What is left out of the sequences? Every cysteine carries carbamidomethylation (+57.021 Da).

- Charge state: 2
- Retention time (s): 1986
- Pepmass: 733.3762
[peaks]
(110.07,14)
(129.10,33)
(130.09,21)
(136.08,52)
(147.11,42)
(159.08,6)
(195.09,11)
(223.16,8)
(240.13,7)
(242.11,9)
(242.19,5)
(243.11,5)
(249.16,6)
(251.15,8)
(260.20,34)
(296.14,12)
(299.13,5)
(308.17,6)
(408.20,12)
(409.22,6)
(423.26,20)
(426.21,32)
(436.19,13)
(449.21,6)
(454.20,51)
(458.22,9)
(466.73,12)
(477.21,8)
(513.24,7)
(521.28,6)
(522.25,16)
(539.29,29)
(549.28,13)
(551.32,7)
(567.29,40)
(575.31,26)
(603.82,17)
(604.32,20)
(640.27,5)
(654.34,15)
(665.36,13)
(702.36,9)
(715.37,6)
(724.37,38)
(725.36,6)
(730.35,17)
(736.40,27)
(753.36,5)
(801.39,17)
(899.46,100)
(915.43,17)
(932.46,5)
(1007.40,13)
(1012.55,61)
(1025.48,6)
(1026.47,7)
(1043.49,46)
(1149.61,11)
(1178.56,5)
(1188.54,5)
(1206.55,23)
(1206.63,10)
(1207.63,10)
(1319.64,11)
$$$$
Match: GTTGHIYANQYLK (prob. 0.99)
Molecular formula: C66H100N18O20; Calculated monoisotopic mass: 1464.7361 Da; Precursor error: +1.2 ppm; Backbone bonds with an ion: 11 of 12; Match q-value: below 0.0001; Protein: Polar amino acid-binding periplasmic protein (SMUL_2075, A0AA86DZY4)
Ion assignments: 110.07 [imm. H], 129.10 [y1-H2O], 130.09 [y1-NH3], 136.08 [imm. Y], 147.11 [y1], 159.08 [b2], 195.09 [internal GH], 223.16 [internal HI-CO], 242.11 [b3-H2O], 242.19 [y2-H2O], 243.11 [internal NQ], 251.15 [internal HI], 260.20 [y2], 296.14 [internal TGH], 299.13 [b4-H2O], 308.17 [internal GHI], 409.22 [internal TGHI], 423.26 [y3], 426.21 [a5], 436.19 [b5-H2O], 449.21 [b9-H2O 2+], 454.20 [b5], 458.22 [b9 2+], 477.21 [internal YANQ], 513.24 [b10-H2O 2+], 522.25 [b10 2+], 539.29 [a6], 549.28 [b6-H2O], 551.32 [y4], 567.29 [b6], 575.31 [y9 2+], 603.82 [y10 2+], 604.32 [y10 2+ 13C], 654.34 [y11 2+], 665.36 [y5], 702.36 [a7], 724.37 [prec-H2O 2+], 730.35 [b7], 736.40 [y6], 801.39 [b8], 899.46 [y7], 915.43 [b9], 1012.55 [y8], 1025.48 [b10-H2O], 1026.47 [b10-NH3], 1043.49 [b10], 1149.61 [y9], 1178.56 [a11], 1188.54 [b11-H2O], 1206.55 [b11], 1206.63 [y10], 1207.63 [y10 13C], 1319.64 [b12]

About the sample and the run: The study covers Sulfurospirillum multivorans and Sulfurospirillum cavolei NBRC 109482. Conditions of this sample: material: cells; extract: crude extract, short SDS gel cleanup. Proteolysis was carried out with trypsin. Spectra from Orbitrap Fusion, fragmentation method HCD.